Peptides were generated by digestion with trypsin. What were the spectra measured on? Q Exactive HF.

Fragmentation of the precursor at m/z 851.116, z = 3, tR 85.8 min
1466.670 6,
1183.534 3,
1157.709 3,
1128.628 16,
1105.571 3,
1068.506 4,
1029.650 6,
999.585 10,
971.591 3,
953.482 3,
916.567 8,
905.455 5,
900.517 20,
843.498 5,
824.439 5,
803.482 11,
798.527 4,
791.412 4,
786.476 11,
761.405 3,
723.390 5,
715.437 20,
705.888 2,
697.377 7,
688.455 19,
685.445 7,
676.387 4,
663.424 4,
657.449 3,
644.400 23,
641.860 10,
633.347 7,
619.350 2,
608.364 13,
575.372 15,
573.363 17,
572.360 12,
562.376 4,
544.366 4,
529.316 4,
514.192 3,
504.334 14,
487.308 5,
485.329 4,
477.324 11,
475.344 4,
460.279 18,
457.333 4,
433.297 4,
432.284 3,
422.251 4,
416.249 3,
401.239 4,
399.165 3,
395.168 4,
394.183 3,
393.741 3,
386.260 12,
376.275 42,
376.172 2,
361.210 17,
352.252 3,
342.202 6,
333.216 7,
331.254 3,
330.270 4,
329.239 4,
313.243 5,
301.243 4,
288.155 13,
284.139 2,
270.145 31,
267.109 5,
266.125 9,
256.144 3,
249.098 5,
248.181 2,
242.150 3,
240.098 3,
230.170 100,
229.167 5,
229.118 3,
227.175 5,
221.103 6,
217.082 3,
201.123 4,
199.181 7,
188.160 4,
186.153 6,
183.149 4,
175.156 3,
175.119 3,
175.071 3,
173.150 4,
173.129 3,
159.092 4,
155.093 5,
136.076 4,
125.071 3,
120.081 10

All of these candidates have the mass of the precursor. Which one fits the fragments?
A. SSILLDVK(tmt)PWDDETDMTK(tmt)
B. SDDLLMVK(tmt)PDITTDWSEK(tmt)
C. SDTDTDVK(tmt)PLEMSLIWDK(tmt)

Option: A; peptide: SSILLDVK(tmt)PWDDETDMTK(tmt). How many b and y ions does each candidate match? 12 for A, 1 for B and 1 for C.

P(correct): 99%
Assignments: 159.092 immonium W | 175.071 b2 | 230.170 intact tag | 270.145 b3-H2O | 288.155 b3 | 376.275 y1 | 401.239 b4 | 477.324 y2 | 608.364 y3 | 723.390 y4 | 824.439 y5 | 953.482 y6 | 1068.506 y7 | 1183.534 y8 | 1466.670 y10